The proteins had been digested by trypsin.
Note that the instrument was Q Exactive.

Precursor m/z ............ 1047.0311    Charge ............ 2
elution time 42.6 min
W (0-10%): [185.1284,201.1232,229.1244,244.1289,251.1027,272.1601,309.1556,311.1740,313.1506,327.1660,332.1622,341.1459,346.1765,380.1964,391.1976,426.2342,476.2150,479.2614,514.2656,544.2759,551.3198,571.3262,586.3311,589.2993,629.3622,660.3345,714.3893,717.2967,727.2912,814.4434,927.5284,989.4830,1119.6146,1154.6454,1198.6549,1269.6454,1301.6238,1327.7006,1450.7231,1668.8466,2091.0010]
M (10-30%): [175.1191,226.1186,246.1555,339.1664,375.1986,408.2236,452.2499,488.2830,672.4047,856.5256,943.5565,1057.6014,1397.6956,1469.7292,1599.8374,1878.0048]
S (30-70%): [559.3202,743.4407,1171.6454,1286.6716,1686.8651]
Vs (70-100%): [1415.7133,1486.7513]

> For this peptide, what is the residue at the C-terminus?
Residue: arginine (R).

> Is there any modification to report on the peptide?
No, there is none to report.

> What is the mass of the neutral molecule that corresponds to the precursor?
The m/z less the proton mass (1.00728), all multiplied by 2, is 2092.048 Da.

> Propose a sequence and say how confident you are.
GSVYSLAEDNNSIAIAIEAR (confident)

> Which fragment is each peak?
- y1, 175.1191
- internal-LA, 185.1284
- internal-SL, 201.1232
- b3-H2O, 226.1186
- b3, 244.1289
- y2, 246.1555
- internal-YS, 251.1027
- internal-SLA, 272.1601
- y3, 375.1986
- b5-H2O, 476.2150
- y4, 488.2830
- y5, 559.3202
- y11++, 586.3311
- b6-H2O, 589.2993
- b7-H2O, 660.3345
- y6, 672.4047
- y7, 743.4407
- y8, 856.5256
- y9, 943.5565
- y10, 1057.6014
- y11, 1171.6454
- y12-NH3, 1269.6454
- y12, 1286.6716
- y13-H2O, 1397.6956
- y13, 1415.7133
- y14-NH3, 1469.7292
- y14, 1486.7513
- y15, 1599.8374
- y16-H2O, 1668.8466
- y16, 1686.8651

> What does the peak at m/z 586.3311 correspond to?
m/z 586.3311 is assigned as y11++, that is, the last 11 residues (NNSIAIAIEAR), charge 2+.

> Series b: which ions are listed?
b3.

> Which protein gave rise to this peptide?
Helicase ATP-binding domain-containing protein (LOC112282469, A0A2K1KLE9, Physcomitrium patens), residues 429 to 448.